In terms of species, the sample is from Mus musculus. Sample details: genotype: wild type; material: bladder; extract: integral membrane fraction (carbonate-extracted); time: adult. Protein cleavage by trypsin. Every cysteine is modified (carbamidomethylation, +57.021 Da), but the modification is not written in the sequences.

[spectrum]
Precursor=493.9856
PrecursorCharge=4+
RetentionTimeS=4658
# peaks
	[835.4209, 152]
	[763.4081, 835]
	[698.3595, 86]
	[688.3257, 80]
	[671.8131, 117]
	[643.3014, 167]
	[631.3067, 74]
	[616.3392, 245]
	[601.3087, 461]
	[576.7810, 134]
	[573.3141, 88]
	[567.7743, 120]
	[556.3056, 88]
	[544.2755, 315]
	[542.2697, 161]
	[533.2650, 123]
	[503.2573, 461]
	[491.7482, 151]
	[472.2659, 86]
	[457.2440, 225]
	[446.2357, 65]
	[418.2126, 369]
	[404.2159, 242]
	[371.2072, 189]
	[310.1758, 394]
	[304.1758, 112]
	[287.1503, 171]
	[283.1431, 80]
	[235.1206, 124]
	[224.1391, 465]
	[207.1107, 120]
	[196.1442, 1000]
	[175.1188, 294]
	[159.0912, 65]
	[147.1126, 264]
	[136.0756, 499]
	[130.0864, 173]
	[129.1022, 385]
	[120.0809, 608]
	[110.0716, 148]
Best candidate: FRPAEPHFTSDGSSFYK
Estimated confidence: 0.99
Mods: none
Mass error: +0.9 ppm
Intensity explained: 57%
Cleavages seen: 13 of 16
Taxon: Mus musculus
Precursor neutral mass: 1971.913 Da
Order not shown by the fragments: F1-R2, P3-A4, S10-D11
Fragment annotation:
147.1126,y1
310.1758,y2
457.2440,y3
544.2755,y4
631.3067,y5
688.3257,y6
304.1758,b2
472.2659,b4
601.3087,b5
698.3595,b6
835.4209,b7
418.2126,b7++
491.7482,b8++
542.2697,b9++
643.3014,b11++
671.8131,b12++
129.1022,y1-H2O
130.0864,y1-NH3
287.1503,b2-NH3
533.2650,b9-H2O++
576.7810,b10-H2O++
573.3141,a5
235.1206,int(PH)
110.0716,immonium H
120.0809,immonium F
136.0756,immonium Y